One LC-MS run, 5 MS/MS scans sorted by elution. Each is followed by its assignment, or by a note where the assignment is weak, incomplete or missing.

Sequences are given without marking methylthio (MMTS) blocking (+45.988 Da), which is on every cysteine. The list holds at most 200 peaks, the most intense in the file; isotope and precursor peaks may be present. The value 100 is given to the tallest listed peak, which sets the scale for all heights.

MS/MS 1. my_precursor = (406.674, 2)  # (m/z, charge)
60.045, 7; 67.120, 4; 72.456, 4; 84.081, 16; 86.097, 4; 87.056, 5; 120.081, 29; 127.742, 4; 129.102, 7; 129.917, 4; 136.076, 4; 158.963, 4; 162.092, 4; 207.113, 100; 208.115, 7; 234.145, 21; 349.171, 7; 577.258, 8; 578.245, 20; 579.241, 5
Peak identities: no ion series assigned
Call: no confident match

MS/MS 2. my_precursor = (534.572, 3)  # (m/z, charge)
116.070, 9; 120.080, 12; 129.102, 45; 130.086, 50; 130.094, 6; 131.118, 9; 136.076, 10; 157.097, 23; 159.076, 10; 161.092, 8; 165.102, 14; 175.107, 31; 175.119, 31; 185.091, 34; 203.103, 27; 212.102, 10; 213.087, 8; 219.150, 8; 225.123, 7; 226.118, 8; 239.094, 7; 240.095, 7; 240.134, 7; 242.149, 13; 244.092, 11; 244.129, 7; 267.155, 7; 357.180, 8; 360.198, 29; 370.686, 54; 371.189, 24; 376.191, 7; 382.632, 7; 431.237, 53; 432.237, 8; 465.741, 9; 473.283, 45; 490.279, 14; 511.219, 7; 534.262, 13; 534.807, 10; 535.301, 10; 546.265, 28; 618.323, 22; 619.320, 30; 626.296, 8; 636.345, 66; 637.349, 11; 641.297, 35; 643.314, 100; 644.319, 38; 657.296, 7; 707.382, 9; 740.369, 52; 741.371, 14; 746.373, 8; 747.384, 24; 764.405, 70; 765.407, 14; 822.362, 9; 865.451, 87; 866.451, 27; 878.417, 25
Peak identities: no ion series assigned
Call: no confident match

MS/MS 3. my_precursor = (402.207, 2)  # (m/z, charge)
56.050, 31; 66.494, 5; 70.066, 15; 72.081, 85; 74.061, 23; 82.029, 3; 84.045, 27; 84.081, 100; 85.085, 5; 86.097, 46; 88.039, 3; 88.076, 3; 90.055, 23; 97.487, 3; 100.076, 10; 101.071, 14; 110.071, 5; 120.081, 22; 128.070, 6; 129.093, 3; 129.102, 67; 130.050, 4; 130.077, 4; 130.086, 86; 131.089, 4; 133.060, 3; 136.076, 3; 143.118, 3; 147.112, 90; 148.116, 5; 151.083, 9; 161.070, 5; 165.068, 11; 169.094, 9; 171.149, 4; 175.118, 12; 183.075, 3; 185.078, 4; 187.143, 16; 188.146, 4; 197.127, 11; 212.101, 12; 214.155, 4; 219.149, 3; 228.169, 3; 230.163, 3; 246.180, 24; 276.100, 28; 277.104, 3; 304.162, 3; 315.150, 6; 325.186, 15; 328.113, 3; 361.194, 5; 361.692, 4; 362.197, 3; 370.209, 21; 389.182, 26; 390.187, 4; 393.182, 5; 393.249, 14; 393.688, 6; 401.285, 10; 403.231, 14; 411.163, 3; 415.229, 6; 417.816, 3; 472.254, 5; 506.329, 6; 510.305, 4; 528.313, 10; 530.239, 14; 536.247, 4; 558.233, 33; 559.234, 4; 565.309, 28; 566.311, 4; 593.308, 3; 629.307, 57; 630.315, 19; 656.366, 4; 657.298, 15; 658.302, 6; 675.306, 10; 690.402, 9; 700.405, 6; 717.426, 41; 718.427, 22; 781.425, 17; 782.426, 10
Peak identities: no ion series assigned
Call: no reliable match

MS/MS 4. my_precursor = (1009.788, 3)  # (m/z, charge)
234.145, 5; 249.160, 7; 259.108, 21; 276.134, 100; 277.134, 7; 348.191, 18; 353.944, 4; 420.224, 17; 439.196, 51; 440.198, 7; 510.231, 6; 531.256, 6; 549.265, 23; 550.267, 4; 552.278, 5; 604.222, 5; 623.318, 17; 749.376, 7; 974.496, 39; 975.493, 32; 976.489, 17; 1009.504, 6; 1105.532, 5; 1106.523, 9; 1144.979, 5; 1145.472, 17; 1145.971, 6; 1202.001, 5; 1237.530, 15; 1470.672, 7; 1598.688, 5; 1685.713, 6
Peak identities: no ion series assigned
Call: no reliable match

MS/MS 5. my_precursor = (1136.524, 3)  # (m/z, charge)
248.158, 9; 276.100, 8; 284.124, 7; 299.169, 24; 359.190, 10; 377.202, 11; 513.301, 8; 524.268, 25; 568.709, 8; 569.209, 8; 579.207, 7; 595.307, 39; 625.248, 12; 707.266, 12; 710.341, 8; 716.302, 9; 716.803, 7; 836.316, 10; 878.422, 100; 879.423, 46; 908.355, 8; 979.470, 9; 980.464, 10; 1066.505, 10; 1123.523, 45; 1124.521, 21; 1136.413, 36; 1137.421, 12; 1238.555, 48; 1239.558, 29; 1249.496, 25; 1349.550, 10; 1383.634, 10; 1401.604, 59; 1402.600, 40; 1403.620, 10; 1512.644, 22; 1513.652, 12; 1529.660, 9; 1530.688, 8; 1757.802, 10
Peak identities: no ion series assigned
Call: not identified

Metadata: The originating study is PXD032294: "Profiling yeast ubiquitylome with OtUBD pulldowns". Source species: Saccharomyces cerevisiae. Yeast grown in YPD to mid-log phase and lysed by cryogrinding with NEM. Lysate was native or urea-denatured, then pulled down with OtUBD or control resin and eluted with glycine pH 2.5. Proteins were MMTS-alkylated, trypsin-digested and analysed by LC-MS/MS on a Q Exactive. Protein cleavage by trypsin. Source instrument: Q Exactive.